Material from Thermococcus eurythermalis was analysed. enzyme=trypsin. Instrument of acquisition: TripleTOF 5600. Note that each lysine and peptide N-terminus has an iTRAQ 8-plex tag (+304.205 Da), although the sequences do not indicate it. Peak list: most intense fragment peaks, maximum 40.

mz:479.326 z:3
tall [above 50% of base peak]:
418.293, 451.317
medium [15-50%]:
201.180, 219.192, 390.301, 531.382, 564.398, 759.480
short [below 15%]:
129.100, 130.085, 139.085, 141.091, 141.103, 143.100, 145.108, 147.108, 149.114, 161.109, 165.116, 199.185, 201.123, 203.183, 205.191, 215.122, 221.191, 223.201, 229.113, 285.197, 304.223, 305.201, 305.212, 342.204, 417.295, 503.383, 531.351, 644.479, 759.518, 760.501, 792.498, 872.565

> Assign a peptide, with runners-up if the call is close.
1. LILDLIK (almost certain)

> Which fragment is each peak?
* 418.293 = b1
* 451.317 = y1
* 759.480 = b4
* 531.382 = b2
* 564.398 = y2
* 390.301 = a1
* 305.212 = cleaved tag
* 201.123 = internal LD-CO
* 229.113 = internal LD
* 872.565 = b5
* 503.383 = a2
* 342.204 = internal ILD
* 644.479 = b3
* 792.498 = y4